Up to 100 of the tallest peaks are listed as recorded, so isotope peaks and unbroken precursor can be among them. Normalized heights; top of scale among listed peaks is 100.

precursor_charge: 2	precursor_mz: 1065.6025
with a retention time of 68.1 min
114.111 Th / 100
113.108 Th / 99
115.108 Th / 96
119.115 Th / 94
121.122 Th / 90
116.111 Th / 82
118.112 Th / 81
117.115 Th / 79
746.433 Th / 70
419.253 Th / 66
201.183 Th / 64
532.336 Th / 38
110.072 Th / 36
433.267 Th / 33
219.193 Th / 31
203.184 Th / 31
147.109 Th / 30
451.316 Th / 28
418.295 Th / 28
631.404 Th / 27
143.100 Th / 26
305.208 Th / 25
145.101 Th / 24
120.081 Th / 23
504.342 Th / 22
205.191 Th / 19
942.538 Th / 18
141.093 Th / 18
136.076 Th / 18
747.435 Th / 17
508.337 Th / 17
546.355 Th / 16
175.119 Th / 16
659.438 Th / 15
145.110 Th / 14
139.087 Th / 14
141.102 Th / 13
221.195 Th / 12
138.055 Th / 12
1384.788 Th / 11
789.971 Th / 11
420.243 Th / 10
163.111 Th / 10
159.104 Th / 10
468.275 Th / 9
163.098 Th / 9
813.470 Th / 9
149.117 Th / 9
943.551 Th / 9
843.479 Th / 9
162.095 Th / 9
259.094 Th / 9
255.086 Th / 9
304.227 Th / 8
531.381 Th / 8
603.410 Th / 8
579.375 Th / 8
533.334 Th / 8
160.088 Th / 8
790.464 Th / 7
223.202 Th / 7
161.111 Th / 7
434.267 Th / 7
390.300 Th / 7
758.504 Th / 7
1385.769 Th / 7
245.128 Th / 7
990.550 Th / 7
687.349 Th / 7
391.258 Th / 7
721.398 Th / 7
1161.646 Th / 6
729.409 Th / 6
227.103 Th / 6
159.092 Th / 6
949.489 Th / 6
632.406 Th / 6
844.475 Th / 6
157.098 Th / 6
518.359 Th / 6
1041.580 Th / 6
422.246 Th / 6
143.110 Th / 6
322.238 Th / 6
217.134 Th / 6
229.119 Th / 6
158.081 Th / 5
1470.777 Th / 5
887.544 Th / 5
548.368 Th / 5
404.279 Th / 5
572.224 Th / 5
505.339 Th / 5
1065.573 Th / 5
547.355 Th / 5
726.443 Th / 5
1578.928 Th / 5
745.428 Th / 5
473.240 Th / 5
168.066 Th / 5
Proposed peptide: [+304.2054]-NLVDPFVEVSFAGK[+304.2054] - 0.99
Chemical formula: C85[13C]14H156N22[15N]2O27 | Calculated mass: 2129.1982 Da | Precursor mass error: -3.6 ppm | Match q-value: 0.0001 | Neutral mass: 2129.190 Da
Fragment matches:
451.32: y1
508.34: y2
579.38: y3
726.44: y4
813.47: y5
1041.58: y7
1384.79: y10
419.25: b1
532.34: b2
631.40: b3
746.43: b4
843.48: b5
990.55: b6
729.41: b4-17
391.26: a1
504.34: a2
603.41: a3
473.24: PFVE internal
305.21: cleaved tag
113.11: reporter ion
114.11: reporter ion
115.11: reporter ion
116.11: reporter ion
117.12: reporter ion
118.11: reporter ion
119.12: reporter ion
121.12: reporter ion
632.41: b3 iso1
747.44: b4 iso1
844.48: b5 iso1

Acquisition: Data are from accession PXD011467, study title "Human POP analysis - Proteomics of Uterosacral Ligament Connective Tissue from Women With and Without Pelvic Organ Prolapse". Biological source: Homo sapiens. Recorded for this sample: material: uterosacral ligament connective tissue. Digestion of the proteins employed trypsin. Recorded on Q Exactive.